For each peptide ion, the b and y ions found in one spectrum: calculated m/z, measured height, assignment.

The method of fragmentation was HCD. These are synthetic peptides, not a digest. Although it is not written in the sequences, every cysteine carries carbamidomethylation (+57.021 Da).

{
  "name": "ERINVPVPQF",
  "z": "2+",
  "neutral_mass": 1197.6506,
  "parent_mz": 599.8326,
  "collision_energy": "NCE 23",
  "mz": [166.086,286.151,294.145,306.677,355.203,391.198,399.235,404.737,453.264,490.266,513.278,517.293,587.319,612.346,686.387,709.399,808.468,905.520,1033.579],
  "intensity": [0.02,0.01,0.02,0.01,0.02,0.81,0.01,0.02,0.02,0.01,0.01,0.04,0.08,0.16,0.04,0.01,1.00,0.01,0.03],
  "annotation": ["y1","b2","y2","b5 2+","b6 2+","y3","b3","b7 2+","b8 2+","y4","b4","b9 2+","y5","b5","y6","b6","b7","b8","b9"]
}

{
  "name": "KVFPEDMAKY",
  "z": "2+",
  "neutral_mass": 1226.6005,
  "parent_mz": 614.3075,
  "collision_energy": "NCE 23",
  "mz": [182.081,228.171,310.176,375.239,381.213,427.192,500.726,512.254,523.771,601.334,627.281,716.361,756.323,847.402,853.376,918.439,1000.444,1046.534,1099.513],
  "intensity": [0.57,0.24,0.18,0.45,0.05,0.04,0.18,0.21,0.19,0.03,0.04,0.21,0.06,0.15,0.85,0.97,1.00,0.17,0.47],
  "annotation": ["y1","b2","y2","b3","y3","y7 2+","y8 2+","y4","b9 2+","b5","y5","b6","y6","b7","y7","b8","y8","b9","y9"]
}

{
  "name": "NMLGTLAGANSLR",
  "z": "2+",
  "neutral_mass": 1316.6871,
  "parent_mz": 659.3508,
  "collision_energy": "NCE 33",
  "mz": [175.119,246.091,288.203,344.690,359.175,375.235,401.233,416.196,489.278,517.244,536.809,560.315,602.329,617.337,630.328,688.374,701.365,758.387,801.458,902.505,959.527,1072.611,1203.651],
  "intensity": [0.10,0.66,0.02,0.01,0.43,0.04,0.01,0.04,0.07,0.03,0.01,0.08,0.01,0.65,0.02,0.78,0.01,0.01,0.34,0.22,1.00,0.42,0.01],
  "annotation": ["y1","b2","y2","y7 2+","b3","y3","y8 2+","b4","y4","b5","y11 2+","y5","y12 2+","y6","b6","y7","b7","b8","y8","y9","y10","y11","y12"]
}

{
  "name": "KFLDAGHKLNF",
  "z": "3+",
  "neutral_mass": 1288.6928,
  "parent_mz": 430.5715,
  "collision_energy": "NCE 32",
  "mz": [166.086,261.158,276.171,280.129,329.687,358.198,385.203,389.255,393.716,451.230,504.282,505.793,507.772,521.308,575.319,581.306,658.367,715.389,769.399,786.426,901.453],
  "intensity": [1.00,0.13,0.05,0.07,0.06,0.06,0.10,0.04,0.14,0.06,0.21,0.06,0.11,0.20,0.05,0.10,0.09,0.08,0.22,0.09,0.20],
  "annotation": ["y1","y4 2+","b2","y2","y5 2+","y6 2+","b7 2+","b3","y7 2+","y8 2+","b4","b9 2+","y9 2+","y4","b5","y10 2+","y5","y6","b7","y7","y8"]
}

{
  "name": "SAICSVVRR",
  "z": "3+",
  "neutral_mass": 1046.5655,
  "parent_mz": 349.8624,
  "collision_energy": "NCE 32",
  "mz": [159.076,175.119,215.648,265.182,308.698,331.220,388.713,430.288,445.255,480.774,529.357,616.389,776.420],
  "intensity": [0.20,0.66,0.02,0.02,0.18,0.05,1.00,0.05,0.70,0.17,0.03,0.15,0.13],
  "annotation": ["b2","y1","y3 2+","y4 2+","y5 2+","y2","y6 2+","y3","y7 2+","y8 2+","y4","y5","y6"]
}

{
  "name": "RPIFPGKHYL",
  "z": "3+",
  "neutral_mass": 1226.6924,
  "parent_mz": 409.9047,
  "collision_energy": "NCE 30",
  "mz": [132.102,254.161,295.165,334.698,357.700,367.245,432.224,467.275,514.314,548.806,560.319,611.366,617.341,668.388,714.393,796.483],
  "intensity": [0.12,0.19,0.05,0.02,0.24,1.00,0.18,0.05,0.31,0.05,0.04,0.01,0.12,0.03,0.33,0.07],
  "annotation": ["y1","b2","y2","b6 2+","y6 2+","b3","y3","b8 2+","b4","b9 2+","y4","b5","y5","b6","y6","b7"]
}

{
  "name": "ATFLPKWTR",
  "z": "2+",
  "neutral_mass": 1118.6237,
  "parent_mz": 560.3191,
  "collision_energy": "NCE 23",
  "mz": [173.092,175.119,320.160,344.200,400.742,433.245,462.246,474.277,524.801,530.297,590.341,687.394,800.478,947.546],
  "intensity": [0.05,0.03,0.18,0.04,0.08,0.17,0.03,0.36,0.11,0.03,0.02,1.00,0.16,0.12],
  "annotation": ["b2","y1","b3","y5 2+","y6 2+","b4","y3","y7 2+","y8 2+","b5","y4","y5","y6","y7"]
}

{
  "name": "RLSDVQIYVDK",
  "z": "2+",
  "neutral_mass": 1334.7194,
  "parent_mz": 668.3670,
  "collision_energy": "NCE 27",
  "mz": [147.113,262.140,350.193,361.208,406.735,472.251,488.267,524.271,571.320,637.356,699.378,765.414,812.462,864.483,975.526,1074.594,1179.626,1189.621],
  "intensity": [0.33,0.73,0.10,0.35,0.20,0.38,0.10,0.38,0.08,0.08,0.55,0.05,1.00,0.22,0.78,0.73,0.04,0.67],
  "annotation": ["y1","y2","b6 2+","y3","b7 2+","b4","b8 2+","y4","b5","y5","b6","y6","b7","y7","b8","b9","y10","b10"]
}

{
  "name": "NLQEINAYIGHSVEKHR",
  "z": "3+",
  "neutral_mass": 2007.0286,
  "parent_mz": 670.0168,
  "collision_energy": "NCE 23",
  "mz": [175.119,228.134,312.178,356.193,475.252,485.235,531.794,598.320,613.325,648.844,705.865,762.408,826.929,890.958],
  "intensity": [0.06,0.25,0.01,0.09,0.03,0.10,0.02,0.02,0.05,0.05,0.25,0.26,0.64,1.00],
  "annotation": ["y1","b2","y2","b3","y8 2+","b4","y9 2+","b5","y10 2+","y11 2+","y12 2+","y13 2+","y14 2+","y15 2+"]
}

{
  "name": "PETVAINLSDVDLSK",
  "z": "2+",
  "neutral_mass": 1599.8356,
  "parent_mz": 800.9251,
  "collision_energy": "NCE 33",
  "mz": [147.113,227.103,234.145,328.150,347.229,427.219,462.256,498.256,561.324,611.340,676.351,725.383,763.383,876.467,990.510,1040.526,1103.594,1174.631,1273.700,1374.747,1503.790],
  "intensity": [0.25,1.00,0.30,0.95,0.22,0.26,0.29,0.45,0.24,0.11,0.14,0.04,0.37,0.26,0.68,0.04,0.44,0.57,0.15,0.24,0.06],
  "annotation": ["y1","b2","y2","b3","y3","b4","y4","b5","y5","b6","y6","b7","y7","y8","y9","b10","y10","y11","y12","y13","y14"]
}